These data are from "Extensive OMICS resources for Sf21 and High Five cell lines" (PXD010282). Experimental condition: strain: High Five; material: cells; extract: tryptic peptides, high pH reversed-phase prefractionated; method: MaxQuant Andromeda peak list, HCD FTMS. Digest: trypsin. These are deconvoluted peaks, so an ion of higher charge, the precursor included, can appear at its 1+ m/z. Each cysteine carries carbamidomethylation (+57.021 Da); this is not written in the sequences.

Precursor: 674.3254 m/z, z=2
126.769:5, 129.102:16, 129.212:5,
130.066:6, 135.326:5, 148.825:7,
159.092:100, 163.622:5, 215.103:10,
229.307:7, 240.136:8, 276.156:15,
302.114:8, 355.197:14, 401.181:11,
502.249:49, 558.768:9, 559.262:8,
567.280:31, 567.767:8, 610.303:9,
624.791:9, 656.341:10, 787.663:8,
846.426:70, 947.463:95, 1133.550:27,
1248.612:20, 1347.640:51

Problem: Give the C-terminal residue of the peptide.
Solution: The residue is glutamate (E).

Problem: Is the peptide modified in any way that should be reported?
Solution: No.

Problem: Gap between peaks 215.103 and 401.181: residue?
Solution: The residue mass of tryptophan (W) is 186.079, which matches the gap of 186.078.

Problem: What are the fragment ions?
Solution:
276.16,y2 +KE
502.25,y4 +PE
846.43,y7 +SEK
947.46,y8 +T
1133.55,y9 +W
567.28,y9²⁺
624.79,y10²⁺ +D
215.10,b2 +VD
401.18,b3 +W
558.77,y9-NH3²⁺
1347.64,p
302.11,int(DW)
355.20,int(EKP)
159.09,imm W

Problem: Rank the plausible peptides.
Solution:
#1 VDWTSEKPEKE | very high, 99%

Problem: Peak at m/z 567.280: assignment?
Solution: At m/z 567.280: y9²⁺, corresponding to the last 9 residues (WTSEKPEKE), charge 2+.

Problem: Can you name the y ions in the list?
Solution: y2, y4, y7, y8, y9 and y10.

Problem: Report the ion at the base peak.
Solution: mz=159.092; ion=imm W; description=the immonium ion of tryptophan